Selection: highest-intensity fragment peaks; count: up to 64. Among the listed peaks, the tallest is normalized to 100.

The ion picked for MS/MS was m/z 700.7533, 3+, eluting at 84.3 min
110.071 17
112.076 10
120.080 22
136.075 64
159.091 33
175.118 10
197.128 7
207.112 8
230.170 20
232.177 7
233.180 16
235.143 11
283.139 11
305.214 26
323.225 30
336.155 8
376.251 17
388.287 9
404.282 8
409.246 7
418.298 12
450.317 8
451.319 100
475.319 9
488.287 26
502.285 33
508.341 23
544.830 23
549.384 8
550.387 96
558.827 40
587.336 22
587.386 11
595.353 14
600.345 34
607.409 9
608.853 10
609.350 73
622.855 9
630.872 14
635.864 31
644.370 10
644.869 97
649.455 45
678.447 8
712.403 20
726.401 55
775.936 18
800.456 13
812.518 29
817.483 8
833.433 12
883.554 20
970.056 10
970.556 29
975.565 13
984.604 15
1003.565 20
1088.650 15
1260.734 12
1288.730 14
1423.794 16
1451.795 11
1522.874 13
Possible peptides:
1. (tmtpro)-RAPSTWLTAYVVK(tmtpro), 99%
Modified residues: a TMTpro tag on the N-terminus and a TMTpro tag on K13 | Precursor mass error: -0.4 ppm | Matched intensity: 64% | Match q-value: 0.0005 | Protein: Complement C3 (C3, P01024) | Protein positions: 1072-1084 | Taxon: Homo sapiens | Observed mass: 2099.238 Da
Peak annotations:
110.071 17 unknown
112.076 10 unknown
120.080 22 unknown
136.075 64 immonium Y
159.091 33 immonium W
175.118 10 unknown
197.128 7 unknown
207.112 8 unknown
230.170 20 unknown
232.177 7 unknown
233.180 16 unknown
235.143 11 unknown
283.139 11 unknown
305.214 26 cleaved tag
323.225 30 unknown
336.155 8 internal-TAY
376.251 17 unknown
388.287 9 unknown
404.282 8 unknown
409.246 7 b5^2
418.298 12 unknown
450.317 8 unknown
451.319 100 y1
475.319 9 unknown
488.287 26 unknown
502.285 33 b6^2
508.341 23 unknown
544.830 23 unknown
549.384 8 unknown
550.387 96 y2
558.827 40 b7^2
587.336 22 unknown
587.386 11 unknown
595.353 14 unknown
600.345 34 b8-H2O^2
607.409 9 unknown
608.853 10 unknown
609.350 73 b8^2
622.855 9 unknown
630.872 14 unknown
635.864 31 b9-H2O^2
644.370 10 unknown
644.869 97 b9^2
649.455 45 y3
678.447 8 unknown
712.403 20 unknown
726.401 55 b10^2
775.936 18 b11^2
800.456 13 b5-NH3
812.518 29 y4
817.483 8 b5
833.433 12 unknown
883.554 20 y5
970.056 10 unknown
970.556 29 unknown
975.565 13 a6
984.604 15 y6
1003.565 20 b6
1088.650 15 unknown
1260.734 12 a9
1288.730 14 b9
1423.794 16 a10
1451.795 11 b10
1522.874 13 unknown

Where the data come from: Biological source: Homo sapiens. enzyme=trypsin. Instrument and fragmentation method: Orbitrap Exploris 480, HCD.